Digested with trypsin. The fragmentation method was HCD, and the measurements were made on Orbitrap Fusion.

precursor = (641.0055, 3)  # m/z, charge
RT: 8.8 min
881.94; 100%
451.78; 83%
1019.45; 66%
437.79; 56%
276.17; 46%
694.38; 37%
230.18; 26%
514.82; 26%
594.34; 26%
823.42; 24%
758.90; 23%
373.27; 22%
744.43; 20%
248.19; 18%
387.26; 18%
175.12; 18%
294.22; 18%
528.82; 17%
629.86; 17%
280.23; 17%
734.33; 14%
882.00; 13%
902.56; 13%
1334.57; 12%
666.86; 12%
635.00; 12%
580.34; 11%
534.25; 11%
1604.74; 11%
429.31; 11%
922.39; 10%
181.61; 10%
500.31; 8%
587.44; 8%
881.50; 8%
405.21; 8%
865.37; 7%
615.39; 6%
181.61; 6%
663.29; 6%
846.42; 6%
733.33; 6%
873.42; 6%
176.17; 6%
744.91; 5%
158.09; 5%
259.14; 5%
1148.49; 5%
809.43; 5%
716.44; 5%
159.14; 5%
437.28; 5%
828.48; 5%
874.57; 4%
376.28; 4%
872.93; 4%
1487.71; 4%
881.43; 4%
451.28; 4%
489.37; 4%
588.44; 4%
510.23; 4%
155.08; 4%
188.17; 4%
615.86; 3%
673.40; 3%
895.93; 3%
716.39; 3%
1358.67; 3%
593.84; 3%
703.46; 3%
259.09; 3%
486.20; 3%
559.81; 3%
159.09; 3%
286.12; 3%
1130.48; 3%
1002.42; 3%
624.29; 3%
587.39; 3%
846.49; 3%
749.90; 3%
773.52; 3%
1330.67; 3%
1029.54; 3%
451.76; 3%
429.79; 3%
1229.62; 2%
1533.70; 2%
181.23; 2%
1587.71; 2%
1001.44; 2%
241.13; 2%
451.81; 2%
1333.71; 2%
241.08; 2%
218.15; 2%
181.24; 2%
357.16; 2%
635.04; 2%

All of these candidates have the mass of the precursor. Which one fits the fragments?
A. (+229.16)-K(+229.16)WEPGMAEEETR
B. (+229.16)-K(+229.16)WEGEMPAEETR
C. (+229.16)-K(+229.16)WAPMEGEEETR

Option A, (+229.16)-K(+229.16)WEPGMAEEETR. b and y ions matched: 24 for A, 16 for B and 14 for C.

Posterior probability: 99%
Peak annotations: {"int PG": 155.08, "y1-NH3": 158.09, "imm(W)": 159.09, "y1": 175.12, "int EE-H2O": 241.08, "int EE": 259.09, "y2-NH3": 259.14, "y2": 276.17, "int PGM": 286.12, "b1²⁺": 294.22, "int PGMA": 357.16, "b2²⁺": 387.26, "y3": 405.21, "b3²⁺": 451.78, "int PGMAE": 486.20, "b4²⁺": 500.31, "y9²⁺": 510.23, "b5²⁺": 528.82, "y4": 534.25, "b6²⁺": 594.34, "b7²⁺": 629.86, "precursor-H2O³⁺": 635.00, "y5": 663.29, "b8²⁺": 694.38, "y6": 734.33, "b9-H2O²⁺": 749.90, "b9²⁺": 758.90, "b2": 773.52, "b10²⁺": 823.42, "y7": 865.37, "a3": 874.57, "b3": 902.56, "y8": 922.39, "y9-H2O": 1001.44, "y9-NH3": 1002.42, "y9": 1019.45, "y10-H2O": 1130.48, "y10": 1148.49, "y11": 1334.57}